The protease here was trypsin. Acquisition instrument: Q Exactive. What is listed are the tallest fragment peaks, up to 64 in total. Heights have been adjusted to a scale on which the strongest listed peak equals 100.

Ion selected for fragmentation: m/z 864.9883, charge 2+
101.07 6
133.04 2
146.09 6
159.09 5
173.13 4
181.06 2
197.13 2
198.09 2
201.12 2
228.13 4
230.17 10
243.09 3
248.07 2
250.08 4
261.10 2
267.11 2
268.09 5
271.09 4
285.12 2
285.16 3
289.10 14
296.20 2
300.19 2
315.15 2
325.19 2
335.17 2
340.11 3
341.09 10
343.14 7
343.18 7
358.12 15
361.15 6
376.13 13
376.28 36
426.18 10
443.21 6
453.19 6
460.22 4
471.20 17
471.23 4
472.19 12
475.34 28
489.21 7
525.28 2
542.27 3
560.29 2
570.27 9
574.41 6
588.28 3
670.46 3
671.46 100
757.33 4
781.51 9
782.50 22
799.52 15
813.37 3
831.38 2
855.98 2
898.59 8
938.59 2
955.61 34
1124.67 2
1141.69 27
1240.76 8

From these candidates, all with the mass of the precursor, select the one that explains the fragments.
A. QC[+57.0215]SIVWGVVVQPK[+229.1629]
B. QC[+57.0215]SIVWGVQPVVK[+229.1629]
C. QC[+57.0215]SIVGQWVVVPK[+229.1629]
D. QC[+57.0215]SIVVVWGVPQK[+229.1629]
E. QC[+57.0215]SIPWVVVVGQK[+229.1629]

B = QC[+57.0215]SIVWGVQPVVK[+229.1629]. Matched b and y fragment ions: 11 for A, 14 for B, 8 for C, 7 for D and 5 for E.

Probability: 99%
Fragment annotation: y1 = 376.28, y2 = 475.34, y3 = 574.41, y4 = 671.46, y5 = 799.52, y6 = 898.59, y7 = 955.61, y8 = 1141.69, y9 = 1240.76, b2 = 289.10, b3 = 376.13, b4 = 489.21, b5 = 588.28, b7 = 831.38, y5-17 = 782.50, y7-17 = 938.59, y8-17 = 1124.67, b2-18 = 271.09, b3-18 = 358.12, b4-18 = 471.20, b4-17 = 472.19, b5-18 = 570.27, b6-17 = 757.33, b7-18 = 813.37, a1 = 101.07, a2 = 261.10, a5 = 560.29, precursor-18^2 = 855.98, SI-28 internal = 173.13, PV internal = 197.13, SI internal = 201.12, VQ internal = 228.13, C[+57.0215]S internal = 248.07, GVQ internal = 285.16, PVV internal = 296.20, SIV internal = 300.19, VQP internal = 325.19, C[+57.0215]SI-18 internal = 343.14, VWG internal = 343.18, C[+57.0215]SI internal = 361.15, C[+57.0215]SIV internal = 460.22, WGVQ internal = 471.23, immonium C(cam) = 133.04, immonium W = 159.09, cleaved tag = 230.17